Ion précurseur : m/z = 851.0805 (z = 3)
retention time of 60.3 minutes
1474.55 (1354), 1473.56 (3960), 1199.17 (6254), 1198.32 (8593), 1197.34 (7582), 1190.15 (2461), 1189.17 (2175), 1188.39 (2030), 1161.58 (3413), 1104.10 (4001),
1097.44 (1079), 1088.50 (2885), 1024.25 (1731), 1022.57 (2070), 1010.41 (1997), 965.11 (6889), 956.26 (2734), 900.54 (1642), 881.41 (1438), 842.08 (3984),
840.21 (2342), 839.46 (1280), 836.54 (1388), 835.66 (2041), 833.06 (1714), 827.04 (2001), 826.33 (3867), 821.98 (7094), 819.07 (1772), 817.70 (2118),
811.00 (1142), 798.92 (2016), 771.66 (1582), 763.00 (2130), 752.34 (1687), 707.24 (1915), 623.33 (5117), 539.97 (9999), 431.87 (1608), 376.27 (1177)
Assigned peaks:
376.27,y1+
431.87,y3++
539.97,y5++
707.24,y8++
771.66,y9++
900.54,y11++
965.11,y12++
1022.57,y13++
1104.10,y14++
623.33,b3+
752.34,b4+
881.41,b5+
1010.41,b6+
1473.56,b10+
1024.25,b13++
1088.50,b14++
827.04,y10-H2O++
1474.55,b10+ iso1
Potential peptides: {"[+229.1629]-DYDEEEQGYDSEK[+229.1629]EK[+229.1629]": "99%"}
Chemical formula: C101[13C]12H170N21[15N]3O42
Share of listed intensity explained: 43%
Bond coverage: 11 of 14
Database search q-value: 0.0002
Source protein: Serine/arginine-rich splicing factor 11 (SRSF11, Q05519)
Location: 424-438
Taxon: Homo sapiens

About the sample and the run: Organism(s): Homo sapiens. Digest: trypsin. Peptides were fragmented with CID and the spectra were recorded on Orbitrap Fusion Lumos. Low-resolution MS/MS; allow 0.5 m/z on fragment masses.